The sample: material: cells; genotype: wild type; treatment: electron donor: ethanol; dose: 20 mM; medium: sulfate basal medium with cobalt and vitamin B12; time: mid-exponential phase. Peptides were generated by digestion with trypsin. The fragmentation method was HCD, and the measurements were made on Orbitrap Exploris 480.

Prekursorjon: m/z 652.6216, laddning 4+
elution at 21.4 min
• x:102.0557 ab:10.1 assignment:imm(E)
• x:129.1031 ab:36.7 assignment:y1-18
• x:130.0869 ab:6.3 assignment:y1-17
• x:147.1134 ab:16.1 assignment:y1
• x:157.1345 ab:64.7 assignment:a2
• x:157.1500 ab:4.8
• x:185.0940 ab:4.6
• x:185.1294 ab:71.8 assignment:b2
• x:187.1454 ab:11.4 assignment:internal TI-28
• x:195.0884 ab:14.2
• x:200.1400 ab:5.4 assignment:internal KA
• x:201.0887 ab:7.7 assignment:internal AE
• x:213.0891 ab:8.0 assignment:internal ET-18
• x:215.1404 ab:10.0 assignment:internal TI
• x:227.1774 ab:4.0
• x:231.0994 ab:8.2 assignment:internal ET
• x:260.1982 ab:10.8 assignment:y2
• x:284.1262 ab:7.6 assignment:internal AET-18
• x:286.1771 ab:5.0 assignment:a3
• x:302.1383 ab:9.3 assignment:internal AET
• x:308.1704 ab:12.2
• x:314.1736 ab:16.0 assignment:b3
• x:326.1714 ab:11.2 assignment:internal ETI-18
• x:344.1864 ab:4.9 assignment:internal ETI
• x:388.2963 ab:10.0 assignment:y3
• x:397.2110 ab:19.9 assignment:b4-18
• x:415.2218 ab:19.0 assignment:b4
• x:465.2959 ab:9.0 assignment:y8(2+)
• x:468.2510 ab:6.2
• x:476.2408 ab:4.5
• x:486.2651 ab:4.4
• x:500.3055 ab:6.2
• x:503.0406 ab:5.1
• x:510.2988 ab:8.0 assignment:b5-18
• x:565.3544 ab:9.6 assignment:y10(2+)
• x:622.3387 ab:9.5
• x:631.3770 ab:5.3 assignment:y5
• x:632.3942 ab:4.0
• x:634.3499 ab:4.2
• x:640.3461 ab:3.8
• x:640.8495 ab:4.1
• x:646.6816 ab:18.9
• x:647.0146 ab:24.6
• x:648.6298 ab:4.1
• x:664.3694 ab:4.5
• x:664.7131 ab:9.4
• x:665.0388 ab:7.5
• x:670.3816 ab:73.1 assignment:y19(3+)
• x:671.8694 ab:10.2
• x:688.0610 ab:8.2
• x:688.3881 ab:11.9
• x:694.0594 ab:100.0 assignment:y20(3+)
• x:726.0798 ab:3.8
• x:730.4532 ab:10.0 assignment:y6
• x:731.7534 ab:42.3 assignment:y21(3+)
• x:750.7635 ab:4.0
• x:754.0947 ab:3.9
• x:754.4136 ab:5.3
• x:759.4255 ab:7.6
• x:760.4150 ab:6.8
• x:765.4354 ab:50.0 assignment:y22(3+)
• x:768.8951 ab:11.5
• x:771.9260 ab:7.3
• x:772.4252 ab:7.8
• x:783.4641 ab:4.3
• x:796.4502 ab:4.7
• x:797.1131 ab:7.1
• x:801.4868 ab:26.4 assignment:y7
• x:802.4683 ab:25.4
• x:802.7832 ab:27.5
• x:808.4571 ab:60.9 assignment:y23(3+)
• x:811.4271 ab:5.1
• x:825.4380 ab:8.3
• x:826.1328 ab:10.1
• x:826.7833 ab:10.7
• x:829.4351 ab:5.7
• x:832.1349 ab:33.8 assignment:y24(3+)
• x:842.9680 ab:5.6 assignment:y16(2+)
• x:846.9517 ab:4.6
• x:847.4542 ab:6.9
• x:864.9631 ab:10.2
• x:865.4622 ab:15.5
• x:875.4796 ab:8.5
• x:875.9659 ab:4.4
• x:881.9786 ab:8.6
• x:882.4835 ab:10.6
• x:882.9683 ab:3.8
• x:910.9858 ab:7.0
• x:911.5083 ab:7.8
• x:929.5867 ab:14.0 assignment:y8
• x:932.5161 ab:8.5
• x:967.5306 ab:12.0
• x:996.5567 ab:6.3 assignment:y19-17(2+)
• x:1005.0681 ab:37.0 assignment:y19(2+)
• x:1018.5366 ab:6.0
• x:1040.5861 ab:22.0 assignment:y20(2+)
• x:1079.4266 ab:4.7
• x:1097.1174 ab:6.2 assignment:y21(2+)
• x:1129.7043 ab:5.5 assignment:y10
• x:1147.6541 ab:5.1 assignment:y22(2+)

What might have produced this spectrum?
LAETIAPARPGNSAESLKAVQDKLK
Confidence: high

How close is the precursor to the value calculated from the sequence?
The calculated m/z is 652.6171, so the error is +6.9 ppm.

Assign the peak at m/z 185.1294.
Ion b2 is the peak at m/z 185.1294: the first 2 residues (LA), charge 1+.

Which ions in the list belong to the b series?
b2, b3 and b4.